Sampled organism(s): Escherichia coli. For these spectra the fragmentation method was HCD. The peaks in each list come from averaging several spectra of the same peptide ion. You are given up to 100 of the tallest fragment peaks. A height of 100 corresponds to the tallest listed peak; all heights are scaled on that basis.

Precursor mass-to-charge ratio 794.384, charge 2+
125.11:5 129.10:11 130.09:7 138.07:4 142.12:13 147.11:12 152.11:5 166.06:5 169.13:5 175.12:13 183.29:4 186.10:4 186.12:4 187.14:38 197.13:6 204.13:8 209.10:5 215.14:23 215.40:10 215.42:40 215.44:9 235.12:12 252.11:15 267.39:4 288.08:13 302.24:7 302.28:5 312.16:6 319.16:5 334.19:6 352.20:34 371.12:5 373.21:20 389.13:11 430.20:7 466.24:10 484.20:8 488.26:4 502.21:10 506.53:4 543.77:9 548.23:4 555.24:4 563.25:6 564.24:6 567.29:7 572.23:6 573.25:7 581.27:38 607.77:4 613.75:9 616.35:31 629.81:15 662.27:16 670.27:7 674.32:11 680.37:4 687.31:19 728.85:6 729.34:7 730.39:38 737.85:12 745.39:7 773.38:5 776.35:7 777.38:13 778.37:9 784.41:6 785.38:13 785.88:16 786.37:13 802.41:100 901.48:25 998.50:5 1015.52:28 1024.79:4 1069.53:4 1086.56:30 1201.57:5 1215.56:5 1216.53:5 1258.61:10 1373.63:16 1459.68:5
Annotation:
- 147.11: y(1) +K
- 373.21: y(3) +PE
- 616.35: y(5) +SR
- 745.39: y(6) +E
- 802.41: y(7) +G
- 901.48: y(8) +V
- 1015.52: y(9) +N
- 1086.56: y(10) +A
- 543.77: y(10)++
- 1201.57: y(11) +D
- 1258.61: y(12) +G
- 629.81: y(12)++
- 1373.63: y(13) +D
- 737.85: y(14)++ +T
- 215.14: b(2) +LT
- 502.21: b(5) +DGD
- 573.25: b(6) +A
- 687.31: b(7) +N
- 786.37: b(8) +V
- 1215.56: b(12)
- 129.10: y(1)-H2O
- 130.09: y(1)-NH3
- 784.41: y(7)-H2O
- 998.50: y(9)-NH3
- 1069.53: y(10)-NH3
- 728.85: y(14)-H2O++
- 729.34: y(14)-NH3++
- 197.13: b(2)-H2O
- 312.16: b(3)-H2O
- 484.20: b(5)-H2O
- 555.24: b(6)-H2O
- 670.27: b(7)-NH3
- 187.14: a(2)
- 785.38: precursor-H2O++
- 785.88: precursor-NH3++
- 288.08: int. DGD
- 389.13: int. TDGD
- 430.20: int. GESR
Sequence: LTDGDANVGESRPEK
P(correct): 99%
PTMs: none | Elemental formula: C64H106N20O27 | Calculated mass: 1586.7536 Da